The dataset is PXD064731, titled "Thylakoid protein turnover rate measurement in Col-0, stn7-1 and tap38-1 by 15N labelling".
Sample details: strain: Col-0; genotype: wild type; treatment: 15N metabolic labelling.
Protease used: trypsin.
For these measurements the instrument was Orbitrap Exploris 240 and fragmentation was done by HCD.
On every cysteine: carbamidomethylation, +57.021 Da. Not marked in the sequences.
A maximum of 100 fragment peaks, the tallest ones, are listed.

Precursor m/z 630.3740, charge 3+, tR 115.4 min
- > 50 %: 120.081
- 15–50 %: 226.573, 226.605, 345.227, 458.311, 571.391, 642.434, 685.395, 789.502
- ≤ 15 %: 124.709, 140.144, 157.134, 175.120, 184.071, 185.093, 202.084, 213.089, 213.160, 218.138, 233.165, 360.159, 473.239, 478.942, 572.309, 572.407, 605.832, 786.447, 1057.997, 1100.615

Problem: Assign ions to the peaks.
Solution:
175.120 y1 +R
345.227 y3 +GL
458.311 y4 +L
571.391 y5 +I
642.434 y6 +A
789.502 y7 +F
213.089 b2 +DP
360.159 b3 +F
473.239 b4 +I
572.309 b5 +V
685.395 b6 +L
786.447 b7 +T
1100.615 b10 +SNL
185.093 a2
184.071 internal SN-18
202.084 internal SN
213.160 internal IV
120.081 immonium F

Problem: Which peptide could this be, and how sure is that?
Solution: {"DPFIVLTSNLFAILGLR": "99%"}

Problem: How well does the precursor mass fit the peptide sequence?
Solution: The theoretical value, m/z 630.3680, yields a relative error of +9.5 ppm.

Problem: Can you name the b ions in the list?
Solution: b2, b3, b4, b5, b6, b7 and b10.

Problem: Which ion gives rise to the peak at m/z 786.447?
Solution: The identity of the m/z 786.447 peak is b7: the first 7 residues (DPFIVLT), charge 1+.